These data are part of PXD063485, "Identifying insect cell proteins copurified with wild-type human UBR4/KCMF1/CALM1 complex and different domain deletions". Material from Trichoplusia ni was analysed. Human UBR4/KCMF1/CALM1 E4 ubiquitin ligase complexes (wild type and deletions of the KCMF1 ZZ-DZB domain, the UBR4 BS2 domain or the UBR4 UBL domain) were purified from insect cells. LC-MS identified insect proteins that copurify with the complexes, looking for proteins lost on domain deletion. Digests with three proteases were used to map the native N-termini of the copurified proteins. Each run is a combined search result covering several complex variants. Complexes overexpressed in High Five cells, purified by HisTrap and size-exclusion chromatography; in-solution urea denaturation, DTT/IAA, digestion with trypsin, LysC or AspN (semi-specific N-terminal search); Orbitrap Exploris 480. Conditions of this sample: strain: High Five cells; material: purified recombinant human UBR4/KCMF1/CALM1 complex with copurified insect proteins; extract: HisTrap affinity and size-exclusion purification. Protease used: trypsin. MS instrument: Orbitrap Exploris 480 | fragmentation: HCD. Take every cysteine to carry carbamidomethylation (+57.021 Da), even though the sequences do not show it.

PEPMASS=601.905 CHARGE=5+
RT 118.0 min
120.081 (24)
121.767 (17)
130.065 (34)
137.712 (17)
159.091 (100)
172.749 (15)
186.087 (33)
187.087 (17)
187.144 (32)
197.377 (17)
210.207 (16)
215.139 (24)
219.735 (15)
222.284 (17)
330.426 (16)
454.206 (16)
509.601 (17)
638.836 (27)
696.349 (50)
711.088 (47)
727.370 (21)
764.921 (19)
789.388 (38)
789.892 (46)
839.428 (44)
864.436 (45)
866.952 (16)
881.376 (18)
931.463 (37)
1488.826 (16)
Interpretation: VDWSLSELTLGQVWDADLLHNEHTVK
Probability: 60%
Observed mass: 3004.489 Da
Fragment assignments: 159.091 (W immonium), 696.349 (y12++), 789.892 (y13++ isotope), 864.436 (y7), 789.388 (y13++), 931.463 (y16++), 638.836 (y11++), 727.370 (y6)